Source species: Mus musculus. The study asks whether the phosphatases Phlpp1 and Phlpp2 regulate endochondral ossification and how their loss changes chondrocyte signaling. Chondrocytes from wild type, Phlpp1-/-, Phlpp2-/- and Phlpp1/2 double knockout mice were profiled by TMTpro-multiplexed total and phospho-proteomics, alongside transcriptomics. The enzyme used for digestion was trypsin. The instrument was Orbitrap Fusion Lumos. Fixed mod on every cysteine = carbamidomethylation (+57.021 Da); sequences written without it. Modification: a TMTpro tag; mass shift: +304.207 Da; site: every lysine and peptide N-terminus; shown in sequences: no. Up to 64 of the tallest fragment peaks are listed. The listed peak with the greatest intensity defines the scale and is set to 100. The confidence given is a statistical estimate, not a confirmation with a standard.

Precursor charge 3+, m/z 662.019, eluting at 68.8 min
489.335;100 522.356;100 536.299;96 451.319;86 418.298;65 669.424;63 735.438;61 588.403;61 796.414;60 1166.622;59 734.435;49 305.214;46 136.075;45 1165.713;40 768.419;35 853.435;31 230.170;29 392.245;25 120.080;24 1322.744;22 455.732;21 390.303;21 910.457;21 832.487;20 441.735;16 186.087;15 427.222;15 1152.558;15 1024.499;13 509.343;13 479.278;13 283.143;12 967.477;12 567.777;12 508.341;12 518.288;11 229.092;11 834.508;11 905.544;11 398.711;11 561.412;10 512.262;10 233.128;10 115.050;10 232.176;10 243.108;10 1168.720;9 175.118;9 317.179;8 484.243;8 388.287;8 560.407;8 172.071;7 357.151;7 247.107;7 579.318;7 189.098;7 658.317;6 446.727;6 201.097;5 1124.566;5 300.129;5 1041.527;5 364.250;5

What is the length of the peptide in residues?
14 residues.

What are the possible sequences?
SSGPYGGGGQYFAK
Confidence: 99%

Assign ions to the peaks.
* 451.319 = y1
* 522.356 = y2
* 669.424 = y3
* 832.487 = y4
* 392.245 = b1
* 479.278 = b2
* 536.299 = b3
* 796.414 = b5
* 853.435 = b6
* 910.457 = b7
* 967.477 = b8
* 1024.499 = b9
* 1152.558 = b10
* 518.288 = b3-H2O
* 364.250 = a1
* 768.419 = a5
* 1124.566 = a10
* 115.050 = internal GG
* 172.071 = internal GGG
* 186.087 = internal GQ
* 229.092 = internal GGGG
* 243.108 = internal GGQ
* 300.129 = internal GGGQ
* 120.080 = imm. F
* 136.075 = imm. Y
* 305.214 = intact tag

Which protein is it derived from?
Heterogeneous nuclear ribonucleoprotein A1 (Hnrnpa1, P49312), residues 285 to 298.

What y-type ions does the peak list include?
y1, y2, y3 and y4.